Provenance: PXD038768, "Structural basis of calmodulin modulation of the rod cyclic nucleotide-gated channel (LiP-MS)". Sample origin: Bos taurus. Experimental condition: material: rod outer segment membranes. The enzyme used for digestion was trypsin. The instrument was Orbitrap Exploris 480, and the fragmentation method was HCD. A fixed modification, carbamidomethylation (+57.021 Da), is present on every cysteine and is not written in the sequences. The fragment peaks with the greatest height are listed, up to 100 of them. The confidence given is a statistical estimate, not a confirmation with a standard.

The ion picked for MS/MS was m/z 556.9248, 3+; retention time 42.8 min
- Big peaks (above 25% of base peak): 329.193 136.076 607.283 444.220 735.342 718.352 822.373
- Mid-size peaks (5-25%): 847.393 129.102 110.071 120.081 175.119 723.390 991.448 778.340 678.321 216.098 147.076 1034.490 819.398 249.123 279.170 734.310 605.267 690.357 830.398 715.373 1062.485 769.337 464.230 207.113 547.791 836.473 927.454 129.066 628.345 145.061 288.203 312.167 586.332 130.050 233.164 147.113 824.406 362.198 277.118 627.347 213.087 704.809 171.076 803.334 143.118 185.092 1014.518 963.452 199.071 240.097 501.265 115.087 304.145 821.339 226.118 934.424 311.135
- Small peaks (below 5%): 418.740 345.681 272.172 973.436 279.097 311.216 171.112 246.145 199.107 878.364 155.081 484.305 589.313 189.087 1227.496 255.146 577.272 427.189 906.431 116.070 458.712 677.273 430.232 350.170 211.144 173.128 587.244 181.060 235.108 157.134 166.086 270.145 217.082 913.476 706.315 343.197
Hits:
1. IFRDGEESGAYDGPR: 99%
PTMs: none | Molecular formula: C71H105N21O26 | Calculated monoisotopic mass: 1667.7540 Da | Precursor error: -0.8 ppm | Share of listed intensity explained: 62% | Cleavages seen: 12 of 14 | From protein: Protein disulfide-isomerase A3 (PDIA3, P38657) | Residues: 105-119 | Species: Bos taurus | Observed mass: 1667.753 Da | Stretches of unproven order: R3-G5
Labelled peaks:
mz,ion
120.081,immonium F
129.066,int. GA
136.076,immonium Y
145.061,int. SG
155.081,int. GP
175.119,y1+
189.087,int. ES-CO
199.071,int. ES-H2O
207.113,int. AY-CO
216.098,int. SGA
217.082,int. ES
233.164,a2+
235.108,int. AY
255.146,y2-NH3+
272.172,y2+
279.097,int. YD
304.145,y5++
312.167,y3-NH3+
329.193,y3+
427.189,y4-NH3+
444.220,y4+
458.712,b8-H2O++
589.313,b5+
607.283,y5+
678.321,y6+
690.357,a6+
704.809,y13++
718.352,b6+
735.342,y7+
769.337,y14-H2O++
778.340,y14++
819.398,a7+
822.373,y8+
847.393,b7+
906.431,a8+
934.424,b8+
963.452,a9+
973.436,b9-H2O+
991.448,b9+
1034.490,a10+
1062.485,b10+